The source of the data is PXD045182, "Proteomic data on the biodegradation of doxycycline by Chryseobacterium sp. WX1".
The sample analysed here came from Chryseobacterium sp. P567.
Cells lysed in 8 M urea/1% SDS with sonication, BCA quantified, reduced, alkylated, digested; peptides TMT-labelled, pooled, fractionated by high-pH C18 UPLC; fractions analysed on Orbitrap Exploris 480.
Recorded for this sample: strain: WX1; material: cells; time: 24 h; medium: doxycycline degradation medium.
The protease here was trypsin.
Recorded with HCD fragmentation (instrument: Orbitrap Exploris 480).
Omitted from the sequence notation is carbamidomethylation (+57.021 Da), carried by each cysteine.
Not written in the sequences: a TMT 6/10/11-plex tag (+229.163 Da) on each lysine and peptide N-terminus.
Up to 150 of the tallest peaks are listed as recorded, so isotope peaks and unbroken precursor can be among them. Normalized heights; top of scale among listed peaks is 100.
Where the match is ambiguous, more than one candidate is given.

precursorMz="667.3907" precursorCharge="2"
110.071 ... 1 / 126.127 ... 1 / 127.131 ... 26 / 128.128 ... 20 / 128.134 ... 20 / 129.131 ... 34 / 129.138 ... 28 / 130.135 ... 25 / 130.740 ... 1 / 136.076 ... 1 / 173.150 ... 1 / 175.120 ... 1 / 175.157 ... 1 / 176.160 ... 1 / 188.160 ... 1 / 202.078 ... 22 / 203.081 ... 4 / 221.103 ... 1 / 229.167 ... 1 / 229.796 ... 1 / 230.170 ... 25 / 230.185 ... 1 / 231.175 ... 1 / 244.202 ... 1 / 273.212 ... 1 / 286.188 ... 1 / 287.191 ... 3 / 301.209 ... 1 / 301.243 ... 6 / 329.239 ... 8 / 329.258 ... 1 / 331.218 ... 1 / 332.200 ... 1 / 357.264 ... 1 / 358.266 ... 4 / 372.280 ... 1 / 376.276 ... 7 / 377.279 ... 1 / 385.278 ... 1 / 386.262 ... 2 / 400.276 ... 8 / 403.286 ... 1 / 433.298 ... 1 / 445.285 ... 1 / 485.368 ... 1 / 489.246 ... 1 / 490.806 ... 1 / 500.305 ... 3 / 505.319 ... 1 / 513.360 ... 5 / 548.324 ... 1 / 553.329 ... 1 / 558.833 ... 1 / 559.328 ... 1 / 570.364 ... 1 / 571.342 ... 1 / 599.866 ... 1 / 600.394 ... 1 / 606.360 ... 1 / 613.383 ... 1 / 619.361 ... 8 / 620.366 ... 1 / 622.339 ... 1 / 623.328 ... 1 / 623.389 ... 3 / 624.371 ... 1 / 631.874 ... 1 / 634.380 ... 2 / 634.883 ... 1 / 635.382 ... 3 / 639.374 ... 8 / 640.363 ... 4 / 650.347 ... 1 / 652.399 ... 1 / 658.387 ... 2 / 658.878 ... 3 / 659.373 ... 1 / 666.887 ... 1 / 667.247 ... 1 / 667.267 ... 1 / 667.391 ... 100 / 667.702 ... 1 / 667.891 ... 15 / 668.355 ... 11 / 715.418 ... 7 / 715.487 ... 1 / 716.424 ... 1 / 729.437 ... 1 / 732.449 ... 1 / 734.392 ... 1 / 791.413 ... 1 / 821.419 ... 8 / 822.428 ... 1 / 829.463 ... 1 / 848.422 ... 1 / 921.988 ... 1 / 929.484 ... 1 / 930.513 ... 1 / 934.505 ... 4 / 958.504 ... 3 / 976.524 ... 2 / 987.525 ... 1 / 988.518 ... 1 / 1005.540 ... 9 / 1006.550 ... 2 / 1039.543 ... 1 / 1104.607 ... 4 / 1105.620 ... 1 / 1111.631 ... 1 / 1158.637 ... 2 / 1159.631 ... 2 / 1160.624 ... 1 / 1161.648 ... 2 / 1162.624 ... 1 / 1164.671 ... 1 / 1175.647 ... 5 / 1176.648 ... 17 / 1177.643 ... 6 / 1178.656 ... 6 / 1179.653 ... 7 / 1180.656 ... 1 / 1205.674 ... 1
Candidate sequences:
1. VAISDNEK - 99%
Chemical formula: C52[13C]8H102N12[15N]2O19
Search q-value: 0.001
Observed mass: 1332.767 Da
Peak labels:
ion	m/z
reporter	126.127
reporter	127.131
reporter	128.128
reporter	128.134
reporter	129.131
reporter	129.138
reporter	130.135
tag ion	230.170
tag ion M+1	231.175
a1	301.243
b1	329.239
y1-H2O	358.266
a2	372.280
y1	376.276
y1 M+1	377.279
b2	400.276
a3	485.368
y2	505.319
b3	513.360
b4	600.394
y3	619.361
y3 M+1	620.366
precursor-H2O++	658.387
precursor-NH3++	658.878
precursor++	667.391
precursor++ M+1	667.891
b5	715.418
b5 M+1	716.424
y4	734.392
y5	821.419
y5 M+1	822.428
b6	829.463
a7	930.513
y6	934.505
b7	958.504
y7-H2O	987.525
y7	1005.540
y7 M+1	1006.550